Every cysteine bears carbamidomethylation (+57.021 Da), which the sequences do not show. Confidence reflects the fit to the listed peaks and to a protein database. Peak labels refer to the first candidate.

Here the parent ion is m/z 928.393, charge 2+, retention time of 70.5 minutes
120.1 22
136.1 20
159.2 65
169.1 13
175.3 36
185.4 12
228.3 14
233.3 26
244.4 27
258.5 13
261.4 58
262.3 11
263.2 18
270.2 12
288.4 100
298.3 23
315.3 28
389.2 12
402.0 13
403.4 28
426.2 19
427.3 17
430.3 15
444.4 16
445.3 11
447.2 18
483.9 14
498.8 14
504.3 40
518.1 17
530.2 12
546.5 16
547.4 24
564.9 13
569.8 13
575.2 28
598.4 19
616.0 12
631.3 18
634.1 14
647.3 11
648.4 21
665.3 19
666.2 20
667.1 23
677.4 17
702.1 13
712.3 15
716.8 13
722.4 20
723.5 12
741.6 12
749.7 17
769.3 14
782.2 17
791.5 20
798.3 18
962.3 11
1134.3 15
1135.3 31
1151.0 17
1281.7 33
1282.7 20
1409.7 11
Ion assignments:
175.3  y1
288.4  y2
403.4  y3
631.3  y5
791.5  y6
1281.7  y11
1409.7  y13
261.4  b2
447.2  b3
504.3  b4
575.2  b5
722.4  b6
233.3  a2
547.4  a5
120.1  imm(F)
159.2  imm(W)
723.5  b6 M+1
1282.7  y11 M+1
Possible identities: {"MEWGAFGDNGCLDDLR": "50%", "MEWGAFGDNGCLDDIR": "50%"}
Measured neutral mass: 1854.771 Da

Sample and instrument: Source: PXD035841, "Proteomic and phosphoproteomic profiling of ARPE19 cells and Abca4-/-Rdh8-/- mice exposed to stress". The study covers Homo sapiens and Mus musculus. Sample conditions: genotype: Abca4-/-Rdh8-/- double knockout; material: retina. Digest: trypsin. Instrument and fragmentation method: Orbitrap Fusion Lumos, HCD. The fragment scans are low resolution (about ±0.5 m/z).